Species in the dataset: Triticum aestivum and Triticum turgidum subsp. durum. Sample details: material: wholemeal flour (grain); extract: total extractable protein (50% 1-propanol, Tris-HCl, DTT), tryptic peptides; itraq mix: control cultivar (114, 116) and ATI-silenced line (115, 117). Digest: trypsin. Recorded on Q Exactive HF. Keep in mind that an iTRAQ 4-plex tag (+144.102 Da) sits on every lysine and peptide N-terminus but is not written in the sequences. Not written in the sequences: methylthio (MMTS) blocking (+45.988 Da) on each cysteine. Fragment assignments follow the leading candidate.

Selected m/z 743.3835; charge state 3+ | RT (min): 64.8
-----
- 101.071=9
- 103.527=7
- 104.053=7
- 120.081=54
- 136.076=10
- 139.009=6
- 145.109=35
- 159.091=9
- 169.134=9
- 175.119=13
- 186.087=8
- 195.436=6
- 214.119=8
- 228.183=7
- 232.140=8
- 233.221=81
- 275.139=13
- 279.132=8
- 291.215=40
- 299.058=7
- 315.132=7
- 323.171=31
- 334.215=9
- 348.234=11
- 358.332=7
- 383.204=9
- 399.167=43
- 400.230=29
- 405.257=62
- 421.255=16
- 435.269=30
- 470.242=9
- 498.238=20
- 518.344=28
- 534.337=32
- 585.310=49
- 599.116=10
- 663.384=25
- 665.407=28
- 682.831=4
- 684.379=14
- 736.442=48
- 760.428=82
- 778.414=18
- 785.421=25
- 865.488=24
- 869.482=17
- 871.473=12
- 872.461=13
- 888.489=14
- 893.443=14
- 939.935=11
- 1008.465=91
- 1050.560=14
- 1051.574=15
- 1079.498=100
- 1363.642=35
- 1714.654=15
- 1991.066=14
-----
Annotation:
| m/z | ion |
|---|---|
| 291.215 | y1 +K |
| 405.257 | y2 +N |
| 518.344 | y3 +I |
| 665.407 | y4 +F |
| 736.442 | y5 +A |
| 865.488 | y6 +E |
| 1050.560 | y8 +NA |
| 421.255 | b2 +LY |
| 534.337 | b3 +L |
| 663.384 | b4 +E |
| 778.414 | b5 +D |
| 893.443 | b6 +D |
| 1008.465 | b7 +D |
| 1079.498 | b8 +A |
| 1363.642 | b11 +VNA |
| 186.087 | int. NA |
| 214.119 | int. VN |
| 120.081 | F immonium |
| 136.076 | Y immonium |
| 145.109 | cleaved tag |
Possible sequences: {"LYLEDDDAVNAEAFINK": "almost certain"}
Monoisotopic mass: 2227.1252 Da
Mass error: +1.6 ppm
Matched intensity: 50%
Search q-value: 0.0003